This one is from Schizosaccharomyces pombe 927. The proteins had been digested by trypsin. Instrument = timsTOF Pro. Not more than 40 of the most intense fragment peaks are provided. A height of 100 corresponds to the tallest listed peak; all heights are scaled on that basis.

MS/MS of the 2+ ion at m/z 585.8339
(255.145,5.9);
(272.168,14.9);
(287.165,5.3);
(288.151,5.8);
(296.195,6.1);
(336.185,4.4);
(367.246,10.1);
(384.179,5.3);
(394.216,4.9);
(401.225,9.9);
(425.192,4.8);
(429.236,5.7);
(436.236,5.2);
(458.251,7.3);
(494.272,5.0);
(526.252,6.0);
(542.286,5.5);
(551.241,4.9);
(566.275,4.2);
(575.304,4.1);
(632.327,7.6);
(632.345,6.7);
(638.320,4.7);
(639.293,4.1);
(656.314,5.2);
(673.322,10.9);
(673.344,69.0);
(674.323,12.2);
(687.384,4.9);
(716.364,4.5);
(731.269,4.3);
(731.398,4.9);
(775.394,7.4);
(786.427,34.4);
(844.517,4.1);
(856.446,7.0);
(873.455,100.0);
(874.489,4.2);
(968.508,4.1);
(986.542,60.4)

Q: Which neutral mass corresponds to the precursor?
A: Mass (neutral) 1169.653 Da, computed as (m/z − 1.00728) × 2.

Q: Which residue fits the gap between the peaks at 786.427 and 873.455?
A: Gap of 87.028 observed, consistent with residue mass 87.032 for serine (S).

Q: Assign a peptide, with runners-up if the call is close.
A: ALLSLSQWPR - 0.99

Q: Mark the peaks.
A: 255.15 is y2-NH3 | 272.17 is y2 | 458.25 is y3 | 656.31 is y5-NH3 | 673.34 is y5 | 786.43 is y6 | 873.46 is y7 | 986.54 is y8